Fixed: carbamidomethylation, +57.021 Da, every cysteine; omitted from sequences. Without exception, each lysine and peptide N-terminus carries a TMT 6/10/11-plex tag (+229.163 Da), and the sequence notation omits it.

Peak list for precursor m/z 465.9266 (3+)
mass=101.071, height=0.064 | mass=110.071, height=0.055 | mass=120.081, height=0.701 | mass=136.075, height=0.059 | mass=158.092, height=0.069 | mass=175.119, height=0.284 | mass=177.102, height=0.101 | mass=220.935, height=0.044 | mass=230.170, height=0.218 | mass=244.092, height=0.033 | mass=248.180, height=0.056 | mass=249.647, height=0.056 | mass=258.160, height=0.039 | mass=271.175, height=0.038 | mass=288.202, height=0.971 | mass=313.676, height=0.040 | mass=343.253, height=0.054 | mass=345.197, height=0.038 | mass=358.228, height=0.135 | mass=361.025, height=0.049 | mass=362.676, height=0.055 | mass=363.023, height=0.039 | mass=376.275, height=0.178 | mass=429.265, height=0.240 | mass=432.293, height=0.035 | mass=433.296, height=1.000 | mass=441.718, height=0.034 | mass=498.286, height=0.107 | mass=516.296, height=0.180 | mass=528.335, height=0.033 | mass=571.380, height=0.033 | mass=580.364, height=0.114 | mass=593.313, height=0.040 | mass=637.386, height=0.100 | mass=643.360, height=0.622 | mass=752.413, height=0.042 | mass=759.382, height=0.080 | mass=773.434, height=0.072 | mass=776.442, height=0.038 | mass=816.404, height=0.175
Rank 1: QASQDGFGK, 0.99
Mods: only the fixed ones | Elemental formula: C55[13C]8H100N14[15N]2O19 | Monoisotopic mass: 1394.7560 Da | Mass error: +1.4 ppm | Intensity explained: 53% | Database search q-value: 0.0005 | Taxon: Oceanidesulfovibrio marinus
Identified fragments: 433.296 y2, 120.081 immonium F, 429.265 b2, 230.170 cleaved tag, 516.296 b3, 376.275 y1, 816.404 b6, 358.228 b1, 580.364 y3, 498.286 b3-H2O, 637.386 y4, 759.382 b5, 101.071 immonium Q, 752.413 y5, 244.092 QD internal

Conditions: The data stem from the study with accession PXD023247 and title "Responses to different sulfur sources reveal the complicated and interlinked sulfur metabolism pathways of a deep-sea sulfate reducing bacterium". The analysed material came from Oceanidesulfovibrio marinus. Sample details: run type: fraction series; strain: CS1; material: cells. For digestion, trypsin was used. The fragmentation method was HCD, and the measurements were made on Q Exactive Plus.